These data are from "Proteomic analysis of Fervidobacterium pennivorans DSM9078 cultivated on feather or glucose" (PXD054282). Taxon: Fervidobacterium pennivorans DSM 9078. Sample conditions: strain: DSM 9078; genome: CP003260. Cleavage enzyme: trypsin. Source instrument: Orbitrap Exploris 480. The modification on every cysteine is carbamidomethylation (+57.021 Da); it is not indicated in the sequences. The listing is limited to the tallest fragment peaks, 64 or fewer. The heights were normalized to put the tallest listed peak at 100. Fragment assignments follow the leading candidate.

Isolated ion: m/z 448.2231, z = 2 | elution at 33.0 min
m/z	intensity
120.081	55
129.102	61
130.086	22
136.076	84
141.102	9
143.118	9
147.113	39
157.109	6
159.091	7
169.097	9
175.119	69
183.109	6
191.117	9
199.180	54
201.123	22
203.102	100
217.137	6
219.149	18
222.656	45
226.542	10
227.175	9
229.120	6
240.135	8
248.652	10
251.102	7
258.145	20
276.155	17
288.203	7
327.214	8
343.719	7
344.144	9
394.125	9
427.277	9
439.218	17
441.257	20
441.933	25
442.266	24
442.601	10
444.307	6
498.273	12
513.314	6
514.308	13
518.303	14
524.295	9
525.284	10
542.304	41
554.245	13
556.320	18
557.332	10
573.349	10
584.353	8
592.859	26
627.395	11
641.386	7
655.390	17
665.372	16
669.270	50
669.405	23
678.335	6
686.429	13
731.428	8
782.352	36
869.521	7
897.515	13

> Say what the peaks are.
y1 +K at 147.113, y2 +E at 276.155, y3 +Y at 439.218, y4 +D at 554.245, y5 +D at 669.270, y6 +L at 782.352, b2 +LL at 227.175, y1-H2O at 129.102, y1-NH3 at 130.086, y2-H2O at 258.145, a2 at 199.180, internal-LDD at 344.144, internal-DDY at 394.125, imm(Y) at 136.076

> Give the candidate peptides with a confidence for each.
LLDDYEK (secure, 99%)
Probable co-eluting peptide: RAVNTLLEIRR [z=3] - y1 at 175.119, b3 at 327.214, b4 at 441.257, y3 at 444.307, b5 at 542.304, y4 at 573.349, b6 at 655.390, y5 at 686.429, b8 at 897.515